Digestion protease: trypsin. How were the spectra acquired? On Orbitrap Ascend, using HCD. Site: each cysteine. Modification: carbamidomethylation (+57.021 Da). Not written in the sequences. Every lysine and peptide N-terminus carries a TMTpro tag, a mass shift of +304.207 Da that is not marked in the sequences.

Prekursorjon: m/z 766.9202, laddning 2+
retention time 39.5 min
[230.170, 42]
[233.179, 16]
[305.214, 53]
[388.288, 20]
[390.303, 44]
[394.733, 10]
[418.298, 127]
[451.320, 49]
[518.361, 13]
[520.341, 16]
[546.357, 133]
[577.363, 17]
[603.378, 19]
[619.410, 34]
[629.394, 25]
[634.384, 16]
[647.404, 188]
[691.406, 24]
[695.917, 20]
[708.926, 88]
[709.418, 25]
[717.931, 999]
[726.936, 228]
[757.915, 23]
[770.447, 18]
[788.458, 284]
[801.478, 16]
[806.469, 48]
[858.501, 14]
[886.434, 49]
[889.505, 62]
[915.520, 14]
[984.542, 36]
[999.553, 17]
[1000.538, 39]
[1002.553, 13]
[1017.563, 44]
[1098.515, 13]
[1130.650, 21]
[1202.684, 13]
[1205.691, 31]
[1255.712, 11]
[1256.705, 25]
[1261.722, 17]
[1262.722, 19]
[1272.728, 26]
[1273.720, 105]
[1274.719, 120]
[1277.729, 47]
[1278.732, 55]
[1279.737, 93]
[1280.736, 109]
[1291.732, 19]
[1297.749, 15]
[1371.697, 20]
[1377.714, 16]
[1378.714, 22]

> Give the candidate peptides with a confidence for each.
LQTPGGGS(ph)K (prob. 0.99)

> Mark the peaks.
y1 = 451.320 | y6 = 886.434 | b1 = 418.298 | b2 = 546.357 | b3 = 647.404 | b5 = 801.478 | b6 = 858.501 | b7 = 915.520 | y2-98 = 520.341 | y3-98 = 577.363 | y4-98 = 634.384 | y5-98 = 691.406 | y6-98 = 788.458 | y6-98(2+) = 394.733 | y7-98 = 889.505 | y8-98 = 1017.563 | y8-17 = 1098.515 | b3-18 = 629.394 | b8-98 = 984.542 | a1 = 390.303 | a2 = 518.361 | a3 = 619.410 | precursor-98(2+) = 717.931 | precursor-18(2+) = 757.915 | tag ion = 305.214

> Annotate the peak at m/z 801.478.
That's b5 at m/z 801.478, in other words the first 5 residues (LQTPG), charge 1+.

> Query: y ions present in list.
y1 and y6.

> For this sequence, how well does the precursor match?
The m/z should be 766.9201 in theory, so the error is +0.1 ppm.